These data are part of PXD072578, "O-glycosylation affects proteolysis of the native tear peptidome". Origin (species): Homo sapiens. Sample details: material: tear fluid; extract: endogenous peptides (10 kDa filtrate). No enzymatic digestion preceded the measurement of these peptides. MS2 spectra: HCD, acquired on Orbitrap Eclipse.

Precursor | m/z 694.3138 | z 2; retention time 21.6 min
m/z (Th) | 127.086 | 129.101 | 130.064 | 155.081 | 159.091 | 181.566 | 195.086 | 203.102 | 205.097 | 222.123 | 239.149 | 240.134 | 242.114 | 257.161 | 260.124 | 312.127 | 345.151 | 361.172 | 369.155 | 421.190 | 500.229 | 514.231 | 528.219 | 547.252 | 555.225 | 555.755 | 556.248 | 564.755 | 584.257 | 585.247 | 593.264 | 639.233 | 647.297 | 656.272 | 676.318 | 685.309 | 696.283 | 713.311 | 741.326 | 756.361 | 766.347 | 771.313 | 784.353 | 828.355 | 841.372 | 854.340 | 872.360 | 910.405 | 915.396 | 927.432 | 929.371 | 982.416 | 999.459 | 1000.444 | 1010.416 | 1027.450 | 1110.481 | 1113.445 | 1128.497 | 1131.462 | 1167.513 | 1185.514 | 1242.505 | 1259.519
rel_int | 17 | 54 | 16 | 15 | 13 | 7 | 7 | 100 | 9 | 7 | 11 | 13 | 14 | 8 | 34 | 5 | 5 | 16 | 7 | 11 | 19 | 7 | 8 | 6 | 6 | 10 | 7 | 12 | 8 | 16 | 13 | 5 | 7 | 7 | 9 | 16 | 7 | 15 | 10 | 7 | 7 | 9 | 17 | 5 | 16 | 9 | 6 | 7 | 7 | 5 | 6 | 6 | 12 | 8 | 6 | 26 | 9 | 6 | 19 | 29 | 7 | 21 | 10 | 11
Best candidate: KQSESSHGWTGPS, probability 0.99
Mods: none
Calculated mass: 1386.6164 Da
Share of listed intensity explained: 70%
Bonds covered: 10 of 12
From protein: Filaggrin (FLG, P20930)
Order not fixed by the main ion series: S3-E4, P12-S13
Peak assignments: 127.09 is GP-CO internal, 155.08 is GP internal, 159.09 is imm W, 195.09 is HG internal, 203.10 is y2, 239.15 is b2-H2O, 240.13 is b2-NH3, 242.11 is y3-H2O, 257.16 is b2, 260.12 is y3, 312.13 is SSH internal, 345.15 is GWT internal, 361.17 is y4, 421.19 is b8++, 514.23 is b9++, 547.25 is y5, 555.76 is b10-H2O++, 556.25 is b10-NH3++, 564.76 is b10++, 584.26 is b11-H2O++, 593.26 is b11++, 647.30 is b6, 685.31 is parent-H2O++, 741.33 is y7, 756.36 is a7, 766.35 is b7-H2O, 784.35 is b7, 828.36 is y8, 841.37 is b8, 915.40 is y9, 999.46 is a9, 1010.42 is b9-NH3, 1027.45 is b9, 1110.48 is b10-H2O, 1113.45 is y11-H2O, 1128.50 is b10, 1131.46 is y11, 1167.51 is b11-H2O, 1185.51 is b11, 1242.51 is y12-NH3, 1259.52 is y12